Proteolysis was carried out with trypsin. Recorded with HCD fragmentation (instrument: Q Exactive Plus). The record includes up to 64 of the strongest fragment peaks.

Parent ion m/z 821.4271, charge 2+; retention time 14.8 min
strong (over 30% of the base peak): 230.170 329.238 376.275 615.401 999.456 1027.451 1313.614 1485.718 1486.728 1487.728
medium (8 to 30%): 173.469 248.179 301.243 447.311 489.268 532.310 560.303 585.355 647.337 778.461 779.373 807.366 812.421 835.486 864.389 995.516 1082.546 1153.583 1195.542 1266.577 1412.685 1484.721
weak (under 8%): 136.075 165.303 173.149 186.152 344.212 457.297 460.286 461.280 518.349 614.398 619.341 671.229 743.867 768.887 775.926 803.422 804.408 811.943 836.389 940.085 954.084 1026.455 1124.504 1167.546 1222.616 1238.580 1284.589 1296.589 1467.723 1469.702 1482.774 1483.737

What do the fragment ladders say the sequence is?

Converting the precursor at m/z 821.4271 (2+) to neutral mass gives 1640.840 Da.

The y ions, taken from the C-terminus, build up from water plus a proton (19.018):
y1 376.275: +357.257 = K(+229.16)
y2 447.311: +71.036 = A
y3 518.349: +71.038 = A
y4 615.401: +97.052 = P
y5 778.461: +163.060 = Y
y6 835.486: +57.025 = G
y7 995.516: +160.030 = C(+57.02)
y8 1082.546: +87.030 = S
y9 1153.583: +71.037 = A
y10 1313.614: +160.031 = C(+57.02)
Between the last y ion and the whole peptide (MH+): 328.23 = V with the terminal +229.16

b ions in order from the N-terminus, measured from a proton (1.007):
b1 329.238: +328.231 = V with the terminal +229.16
b2 489.268: +160.030 = C(+57.02)
b3 560.303: +71.035 = A
b4 647.337: +87.034 = S
b5 807.366: +160.029 = C(+57.02)
b6 864.389: +57.023 = G
b7 1027.451: +163.062 = Y
b8 1124.504: +97.053 = P
b9 1195.542: +71.038 = A
b10 1266.577: +71.035 = A
Subtracting water and the last b ion from MH+: 357.26 = K(+229.16)

(+229.16)-VC(+57.02)ASC(+57.02)GYPAAK(+229.16), calculated mass 1640.842 Da, is the peptide that was matched.

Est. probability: 99%
Peak annotations: y4+ (615.401), b7+ (1027.451), intact tag (230.170), a7+ (999.456), y10+ (1313.614), y1+ (376.275), b1+ (329.238), b6+ (864.389), b2+ (489.268), y2+ (447.311), y8+ (1082.546), y6+ (835.486), a1+ (301.243), y7+ (995.516), b4+ (647.337), b3+ (560.303), b10+ (1266.577), y9+ (1153.583), b9+ (1195.542), b5+ (807.366), parent-H2O++ (812.421), y5+ (778.461), a5+ (779.373), a3+ (532.310), y3+ (518.349), a10+ (1238.580), a4+ (619.341), b8+ (1124.504), a6+ (836.389), imm. Y (136.075), a9+ (1167.546), y10-NH3+ (1296.589)